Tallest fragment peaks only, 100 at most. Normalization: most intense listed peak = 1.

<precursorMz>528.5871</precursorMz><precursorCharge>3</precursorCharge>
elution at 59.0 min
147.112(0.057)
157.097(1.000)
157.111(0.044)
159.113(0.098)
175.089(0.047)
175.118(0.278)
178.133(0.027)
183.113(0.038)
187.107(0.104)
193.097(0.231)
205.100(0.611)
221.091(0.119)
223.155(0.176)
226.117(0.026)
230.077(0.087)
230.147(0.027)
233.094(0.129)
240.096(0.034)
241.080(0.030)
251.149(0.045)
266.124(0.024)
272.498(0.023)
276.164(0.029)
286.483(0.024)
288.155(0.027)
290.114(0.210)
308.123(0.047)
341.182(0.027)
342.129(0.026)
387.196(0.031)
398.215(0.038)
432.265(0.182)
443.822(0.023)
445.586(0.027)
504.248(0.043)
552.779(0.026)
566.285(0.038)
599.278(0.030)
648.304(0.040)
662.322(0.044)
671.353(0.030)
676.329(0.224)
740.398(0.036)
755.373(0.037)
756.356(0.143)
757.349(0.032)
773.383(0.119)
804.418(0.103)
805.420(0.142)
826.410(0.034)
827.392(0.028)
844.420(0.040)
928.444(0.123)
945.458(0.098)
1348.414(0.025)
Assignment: TMGYSVTAPEDTRR (confidence 0.99)
Modifications: none | Chemical formula: C65H106N20O24S | Error: -0.9 ppm | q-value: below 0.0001 | Protein's organism: Homo sapiens | Observed mass: 1582.739 Da
Fragment assignments: a2 at 205.10 | y1 at 175.12 | internal GY-CO at 193.10 | y5 at 676.33 | b3 at 290.11 | y3 at 432.27 | y6-NH3 at 756.36 | b2 at 233.09 | y8-NH3 at 928.44 | y6 at 773.38 | internal GY at 221.09 | internal SV at 187.11 | internal SV-CO at 159.11 | y8 at 945.46 | internal GYS at 308.12 | y7 at 844.42 | y10²⁺ at 566.29 | y6-H2O at 755.37 | y7-H2O at 826.41 | y6²⁺ at 387.20 | y7-NH3 at 827.39 | internal SVT at 288.16 | internal PED at 342.13

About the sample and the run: The analysed material came from Homo sapiens. Recorded for this sample: material: primary meningeal cells; extract: tryptic digest, total proteome. Enzymatic digestion was performed using trypsin. Data acquired on Q Exactive HF.